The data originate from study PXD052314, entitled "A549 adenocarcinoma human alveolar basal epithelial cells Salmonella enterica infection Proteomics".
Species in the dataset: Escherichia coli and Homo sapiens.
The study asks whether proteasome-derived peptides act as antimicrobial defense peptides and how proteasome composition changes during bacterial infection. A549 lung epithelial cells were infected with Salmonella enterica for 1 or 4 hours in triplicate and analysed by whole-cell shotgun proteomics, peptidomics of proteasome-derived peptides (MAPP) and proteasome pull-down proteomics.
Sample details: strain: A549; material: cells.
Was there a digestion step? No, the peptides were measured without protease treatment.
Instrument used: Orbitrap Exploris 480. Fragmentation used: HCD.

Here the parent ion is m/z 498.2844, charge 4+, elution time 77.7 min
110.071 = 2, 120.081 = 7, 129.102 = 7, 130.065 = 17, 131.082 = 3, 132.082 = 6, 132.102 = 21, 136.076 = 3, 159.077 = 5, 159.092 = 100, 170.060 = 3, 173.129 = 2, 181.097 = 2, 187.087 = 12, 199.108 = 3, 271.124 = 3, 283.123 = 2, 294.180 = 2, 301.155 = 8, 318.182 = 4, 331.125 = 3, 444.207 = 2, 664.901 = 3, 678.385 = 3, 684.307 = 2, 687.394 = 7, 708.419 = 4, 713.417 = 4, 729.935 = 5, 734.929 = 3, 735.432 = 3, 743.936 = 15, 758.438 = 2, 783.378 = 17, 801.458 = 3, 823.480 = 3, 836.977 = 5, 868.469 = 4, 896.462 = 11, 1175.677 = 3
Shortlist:
* ASGDLAKKKIYPTIWWL	secure
PTMs: none
Mass error: -0.1 ppm
Cleavages seen: 8 of 16
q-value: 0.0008
Protein: Glucose-6-phosphate 1-dehydrogenase (G6PD, P11413)
Order not fixed by the main ion series: A1-S2, G3-D4, A6-Y11, P12-T13
What each peak is: 131.082 (a2); 132.102 (y1); 136.076 (imm(Y)); 159.077 (b2); 159.092 (imm(W)); 181.097 (internal PT-H2O); 199.108 (internal PT); 318.182 (y2); 331.125 (b4); 444.207 (b5); 678.385 (b13-H2O++); 687.394 (b13++); 729.935 (y11-NH3++); 734.929 (b14-H2O++); 735.432 (b14-H2O++ isotope); 743.936 (b14++); 836.977 (b15++); 1175.677 (b11)